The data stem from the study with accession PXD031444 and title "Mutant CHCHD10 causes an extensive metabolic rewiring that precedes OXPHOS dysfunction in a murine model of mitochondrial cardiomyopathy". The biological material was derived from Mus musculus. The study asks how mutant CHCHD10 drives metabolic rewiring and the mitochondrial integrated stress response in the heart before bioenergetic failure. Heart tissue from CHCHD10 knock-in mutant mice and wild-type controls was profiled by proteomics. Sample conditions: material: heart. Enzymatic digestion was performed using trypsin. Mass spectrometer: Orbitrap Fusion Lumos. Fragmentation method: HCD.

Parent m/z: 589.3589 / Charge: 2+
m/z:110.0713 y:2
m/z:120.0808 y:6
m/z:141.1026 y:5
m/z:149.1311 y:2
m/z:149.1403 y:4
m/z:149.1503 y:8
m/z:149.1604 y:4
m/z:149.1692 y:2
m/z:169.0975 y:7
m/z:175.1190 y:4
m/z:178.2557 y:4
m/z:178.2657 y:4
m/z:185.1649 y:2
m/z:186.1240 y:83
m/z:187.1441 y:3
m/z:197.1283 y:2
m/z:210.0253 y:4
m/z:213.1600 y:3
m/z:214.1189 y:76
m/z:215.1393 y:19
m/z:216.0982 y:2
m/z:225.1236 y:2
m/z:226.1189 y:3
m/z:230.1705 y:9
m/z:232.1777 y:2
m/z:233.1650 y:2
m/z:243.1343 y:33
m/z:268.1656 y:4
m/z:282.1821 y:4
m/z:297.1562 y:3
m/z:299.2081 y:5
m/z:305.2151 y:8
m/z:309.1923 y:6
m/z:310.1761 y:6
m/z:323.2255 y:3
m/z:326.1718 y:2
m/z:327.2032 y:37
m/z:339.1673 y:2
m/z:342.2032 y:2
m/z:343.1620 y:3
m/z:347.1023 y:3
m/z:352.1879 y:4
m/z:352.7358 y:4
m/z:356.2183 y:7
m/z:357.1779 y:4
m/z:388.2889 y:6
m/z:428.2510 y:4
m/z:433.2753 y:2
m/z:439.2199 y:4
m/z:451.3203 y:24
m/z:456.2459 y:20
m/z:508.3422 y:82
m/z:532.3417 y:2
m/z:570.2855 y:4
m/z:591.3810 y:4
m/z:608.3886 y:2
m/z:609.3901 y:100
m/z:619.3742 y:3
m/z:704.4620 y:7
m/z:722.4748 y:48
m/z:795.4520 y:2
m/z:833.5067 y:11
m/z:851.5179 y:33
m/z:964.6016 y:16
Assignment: NVLELTGK(tmtpro)
Assignment confidence: secure
Modified residues: a TMTpro tag on K8; Chemical formula: C46[13C]7H93N11[15N]2O16; Precursor error: -0.5 ppm; Matched intensity: 84%; Bonds covered: 7 of 7; Precursor neutral mass: 1176.703 Da
Assigned peaks: 185.1649 [int(VL-CO)]; 186.1240 [a2]; 187.1441 [int(LT-CO)]; 197.1283 [int(LT-H2O)]; 213.1600 [int(VL)]; 214.1189 [b2]; 215.1393 [int(LT)]; 225.1236 [int(LE-H2O)]; 243.1343 [int(LE)]; 299.2081 [a3]; 305.2151 [whole tag]; 309.1923 [b3-H2O]; 310.1761 [b3-NH3]; 327.2032 [b3]; 342.2032 [int(VLE)]; 352.7358 [y4-H2O++]; 356.2183 [int(LEL)]; 428.2510 [a4]; 439.2199 [b4-NH3]; 451.3203 [y1]; 456.2459 [b4]; 508.3422 [y2]; 532.3417 [y7++]; 591.3810 [y3-H2O]; 609.3901 [y3]; 704.4620 [y4-H2O]; 722.4748 [y4]; 833.5067 [y5-H2O]; 851.5179 [y5]; 964.6016 [y6]